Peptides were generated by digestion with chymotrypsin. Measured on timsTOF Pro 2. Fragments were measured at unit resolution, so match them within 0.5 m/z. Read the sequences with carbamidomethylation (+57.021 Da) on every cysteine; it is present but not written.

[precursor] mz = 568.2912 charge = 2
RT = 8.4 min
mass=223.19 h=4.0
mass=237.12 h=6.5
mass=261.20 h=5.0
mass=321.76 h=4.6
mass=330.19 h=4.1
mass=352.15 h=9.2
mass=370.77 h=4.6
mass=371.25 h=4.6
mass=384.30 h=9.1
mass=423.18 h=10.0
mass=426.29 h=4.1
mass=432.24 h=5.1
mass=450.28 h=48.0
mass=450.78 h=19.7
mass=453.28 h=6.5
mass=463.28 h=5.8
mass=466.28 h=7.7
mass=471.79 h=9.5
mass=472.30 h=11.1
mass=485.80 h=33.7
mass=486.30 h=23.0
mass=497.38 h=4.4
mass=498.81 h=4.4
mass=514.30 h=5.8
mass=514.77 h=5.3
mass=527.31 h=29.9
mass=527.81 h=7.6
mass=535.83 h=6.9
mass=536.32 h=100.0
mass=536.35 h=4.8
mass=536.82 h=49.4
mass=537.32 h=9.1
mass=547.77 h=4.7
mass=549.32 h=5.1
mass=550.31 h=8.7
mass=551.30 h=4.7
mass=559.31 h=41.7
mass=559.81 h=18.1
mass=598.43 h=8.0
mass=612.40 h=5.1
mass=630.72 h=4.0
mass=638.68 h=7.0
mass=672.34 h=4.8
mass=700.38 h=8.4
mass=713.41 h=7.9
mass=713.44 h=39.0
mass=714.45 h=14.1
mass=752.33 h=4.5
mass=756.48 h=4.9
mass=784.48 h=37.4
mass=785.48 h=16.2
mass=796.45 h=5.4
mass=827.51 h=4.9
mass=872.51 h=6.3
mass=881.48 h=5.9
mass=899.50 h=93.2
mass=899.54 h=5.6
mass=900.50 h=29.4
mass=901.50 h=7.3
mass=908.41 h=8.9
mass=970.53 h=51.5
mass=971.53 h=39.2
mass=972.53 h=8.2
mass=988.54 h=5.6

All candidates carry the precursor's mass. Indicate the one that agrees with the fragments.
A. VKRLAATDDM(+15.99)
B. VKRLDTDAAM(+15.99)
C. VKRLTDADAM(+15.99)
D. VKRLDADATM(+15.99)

Answer: C
Series b and y, matched ions: 7 for A, 12 for B, 14 for C and 8 for D.

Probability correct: 0.99
Peak identities: 899.50 [b8], 970.53 [b9], 450.28 [b8(2+)], 559.31 [precursor-18(2+)], 971.53 [b9+i], 713.44 [b6], 784.48 [b7], 485.80 [b9(2+)], 785.48 [b7+i], 714.45 [b6+i], 423.18 [y4], 352.15 [y3], 384.30 [b3], 908.41 [y8], 598.43 [b5], 237.12 [y2], 881.48 [b8-18], 756.48 [a7], 752.33 [y7], 497.38 [b4]